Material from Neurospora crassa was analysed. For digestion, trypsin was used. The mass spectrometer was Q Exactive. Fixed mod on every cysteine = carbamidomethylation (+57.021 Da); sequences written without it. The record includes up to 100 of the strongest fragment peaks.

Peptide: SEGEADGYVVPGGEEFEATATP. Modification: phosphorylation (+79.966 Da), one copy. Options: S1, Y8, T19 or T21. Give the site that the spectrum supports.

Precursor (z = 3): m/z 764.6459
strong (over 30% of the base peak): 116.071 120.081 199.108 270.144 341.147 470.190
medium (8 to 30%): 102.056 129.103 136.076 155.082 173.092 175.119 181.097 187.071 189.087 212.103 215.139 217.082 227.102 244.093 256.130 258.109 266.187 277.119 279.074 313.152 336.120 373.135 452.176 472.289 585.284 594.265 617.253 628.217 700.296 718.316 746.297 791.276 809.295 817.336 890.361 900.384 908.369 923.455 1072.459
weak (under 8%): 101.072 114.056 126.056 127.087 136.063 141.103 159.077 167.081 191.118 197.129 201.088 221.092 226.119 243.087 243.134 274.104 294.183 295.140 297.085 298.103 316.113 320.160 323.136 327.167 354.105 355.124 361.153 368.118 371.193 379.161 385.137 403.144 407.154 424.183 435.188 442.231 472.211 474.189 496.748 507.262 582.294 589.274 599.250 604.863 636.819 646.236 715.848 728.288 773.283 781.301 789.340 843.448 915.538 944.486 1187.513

The ions y_2 at 297.085 and y_3 at 368.118 fit T21 and not T19. T21, not Y8, is consistent with y_3 at 368.118, b_8 at 809.295 and b_9 at 908.369. Putting the modification on T21 matches b_2 at 217.082, b_8 at 809.295 and b_9 at 908.369; putting it on S1 does not. Answer: T21 (SEGEADGYVVPGGEEFEATAT[Phospho]P).

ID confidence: 0.99
Fragment matches: 116.071 -> y_1, 297.085 -> y_2, 368.118 -> y_3, 217.082 -> b_2, 274.104 -> b_3, 403.144 -> b_4, 474.189 -> b_5, 646.236 -> b_7, 809.295 -> b_8, 908.369 -> b_9, 199.108 -> y_2-H3PO4, 279.074 -> y_2-H2O, 270.144 -> y_3-H3PO4, 371.193 -> y_4-H3PO4, 442.231 -> y_5-H3PO4, 1187.513 -> y_12-H3PO4, 385.137 -> b_4-H2O, 628.217 -> b_7-H2O, 791.276 -> b_8-H2O, 890.361 -> b_9-H2O, 189.087 -> a_2, 781.301 -> a_8, 212.103 -> internal-PGG, 244.093 -> internal-ADG, 258.109 -> internal-GEA, 298.103 -> internal-EGE-H2O, 316.113 -> internal-EGE, 320.160 -> internal-GYV, 336.120 -> internal-DGY, 341.147 -> internal-PGGE, 354.105 -> internal-TAT[Phospho], 373.135 -> internal-GEAD, 407.154 -> internal-ADGY, 435.188 -> internal-DGYV, 470.190 -> internal-PGGEE, 617.253 -> internal-PGGEEF, 102.056 -> Imm-E, 120.081 -> Imm-F, 136.076 -> Imm-Y